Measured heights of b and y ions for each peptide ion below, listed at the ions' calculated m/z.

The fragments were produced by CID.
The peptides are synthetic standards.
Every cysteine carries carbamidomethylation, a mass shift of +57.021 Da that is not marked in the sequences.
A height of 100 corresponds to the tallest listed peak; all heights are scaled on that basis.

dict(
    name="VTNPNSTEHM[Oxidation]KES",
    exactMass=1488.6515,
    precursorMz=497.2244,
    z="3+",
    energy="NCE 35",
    ions=[(695.799, 42, "y12 2+"), (692.812, 4, "b12 2+"), (645.275, 100, "y11 2+"), (613.294, 2, "b6"), (588.253, 47, "y10 2+"), (539.727, 2, "y9 2+"), (490.725, 1, "b9 2+"), (482.706, 3, "y8 2+"), (315.166, 2, "b3"), (201.123, 10, "b2")]
)

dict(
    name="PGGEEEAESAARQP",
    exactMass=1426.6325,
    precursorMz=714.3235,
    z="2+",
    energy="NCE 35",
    ions=[(1330.587, 2, "y13"), (1312.576, 2, "b13"), (1184.518, 15, "b12"), (1087.501, 19, "y10"), (1028.417, 2, "b11"), (958.459, 19, "y9"), (957.380, 13, "b10"), (886.342, 4, "b9"), (829.416, 32, "y8"), (799.310, 11, "b8"), (758.379, 21, "y7"), (670.268, 45, "b7"), (665.797, 19, "y13 2+"), (656.792, 100, "b13 2+"), (637.286, 9, "y12 2+"), (629.337, 32, "y6"), (599.231, 40, "b6"), (592.763, 4, "b12 2+"), (542.305, 17, "y5"), (471.267, 25, "y4"), (470.188, 23, "b5"), (415.212, 4, "y8 2+"), (400.230, 9, "y3"), (341.146, 19, "b4"), (244.129, 6, "y2")]
)

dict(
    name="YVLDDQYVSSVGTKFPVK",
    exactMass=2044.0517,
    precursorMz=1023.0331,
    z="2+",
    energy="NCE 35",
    ions=[(1898.953, 4, "b17"), (1799.885, 1, "b16"), (1782.927, 3, "y16"), (1702.832, 29, "b15"), (1669.843, 9, "y15"), (1555.764, 13, "b14"), (1554.816, 15, "y14"), (1439.789, 29, "y13"), (1427.669, 3, "b13"), (1311.731, 42, "y12"), (1269.600, 5, "b11"), (1170.531, 3, "b10"), (1148.667, 48, "y11"), (1083.499, 5, "b9"), (1049.599, 100, "y10"), (996.467, 32, "b8"), (962.567, 35, "y9"), (949.980, 4, "b17 2+"), (941.501, 8, "y17 2+"), (900.446, 3, "b16 2+"), (897.399, 16, "b7"), (891.967, 75, "y16 2+"), (875.535, 18, "y8"), (851.920, 12, "b15 2+"), (835.425, 18, "y15 2+"), (778.386, 29, "b14 2+"), (777.912, 48, "y14 2+"), (776.466, 72, "y7"), (734.336, 14, "b6"), (720.398, 15, "y13 2+"), (719.445, 10, "y6"), (656.369, 8, "y12 2+"), (618.397, 13, "y5"), (606.277, 11, "b5"), (525.303, 4, "y10 2+"), (491.250, 15, "b4"), (490.302, 22, "y4"), (376.223, 2, "b3"), (343.234, 19, "y3")]
)

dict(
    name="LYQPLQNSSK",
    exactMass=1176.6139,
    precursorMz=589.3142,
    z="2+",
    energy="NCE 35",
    ions=[(901.474, 17, "y8"), (773.415, 100, "y7"), (743.409, 2, "b6"), (676.362, 2, "y6"), (563.278, 4, "y5"), (532.772, 4, "y9 2+"), (451.241, 19, "y8 2+"), (435.220, 7, "y4"), (405.213, 25, "b3"), (387.211, 1, "y7 2+"), (338.685, 2, "y6 2+"), (321.177, 2, "y3"), (277.155, 15, "b2")]
)

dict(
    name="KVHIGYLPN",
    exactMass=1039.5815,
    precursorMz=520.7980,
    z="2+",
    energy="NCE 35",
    ions=[(912.494, 5, "y8"), (908.535, 2, "b8"), (813.425, 9, "y7"), (811.482, 100, "b7"), (698.398, 22, "b6"), (676.366, 8, "y6"), (563.282, 6, "y5"), (535.335, 2, "b5"), (506.261, 3, "y4"), (478.314, 17, "b4"), (456.751, 3, "y8 2+"), (454.771, 31, "b8 2+"), (407.216, 4, "y7 2+"), (406.245, 3, "b7 2+"), (365.230, 7, "b3"), (343.198, 17, "y3"), (230.114, 61, "y2"), (228.171, 2, "b2")]
)